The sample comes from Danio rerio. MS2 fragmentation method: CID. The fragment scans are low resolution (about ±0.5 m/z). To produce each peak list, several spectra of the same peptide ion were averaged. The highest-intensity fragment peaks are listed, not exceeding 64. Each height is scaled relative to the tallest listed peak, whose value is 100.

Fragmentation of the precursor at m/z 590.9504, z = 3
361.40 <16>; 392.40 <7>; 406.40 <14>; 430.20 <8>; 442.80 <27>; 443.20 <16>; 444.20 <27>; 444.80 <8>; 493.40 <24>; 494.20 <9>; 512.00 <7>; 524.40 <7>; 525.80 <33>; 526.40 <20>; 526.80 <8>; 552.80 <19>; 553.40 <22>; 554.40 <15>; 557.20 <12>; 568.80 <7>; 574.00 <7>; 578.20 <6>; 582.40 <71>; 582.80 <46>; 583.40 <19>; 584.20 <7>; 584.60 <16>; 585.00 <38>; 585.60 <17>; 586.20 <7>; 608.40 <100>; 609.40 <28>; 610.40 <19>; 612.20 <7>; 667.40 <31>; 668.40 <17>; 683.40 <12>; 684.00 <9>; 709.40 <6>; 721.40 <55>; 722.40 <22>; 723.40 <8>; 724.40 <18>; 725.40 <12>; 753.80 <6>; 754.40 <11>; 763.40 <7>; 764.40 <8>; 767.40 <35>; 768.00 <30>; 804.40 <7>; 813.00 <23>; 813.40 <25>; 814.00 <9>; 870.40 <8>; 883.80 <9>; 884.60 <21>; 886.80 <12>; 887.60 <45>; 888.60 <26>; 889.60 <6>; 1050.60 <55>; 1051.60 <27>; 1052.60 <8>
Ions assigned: y(3) +C(+57.02)VK (406.40), y(4) +S (493.40), y(5) +D (608.40), y(6) +I (721.40), y(6)^2 (361.40), y(7) +Y (884.60), y(7)^2 (442.80), y(8)^2 +Y (524.40), y(9)^2 +G (552.80), b(6) (667.40), b(7) +G (724.40), b(8) +Y (887.60), b(8)^2 (444.20), b(9) +Y (1050.60), b(9)^2 (525.80), b(10)^2 +I (582.40), b(12)^2 +DS (683.40), b(13)^2 +C(+57.02) (763.40), b(14)^2 +V (813.00), p-18^3 (585.00), y(4)+i (494.20), b(6)+i (668.40), y(6)+i (722.40), b(8)+i (888.60), b(9)+i (1051.60)
Candidate: DPNNLIGYYIDSC(+57.02)VK 0.99
Molecular formula: C78H119N19O26S
Calculated monoisotopic mass: 1769.8294 Da
Share of listed intensity explained: 59%
Order taken from the database: D1-I6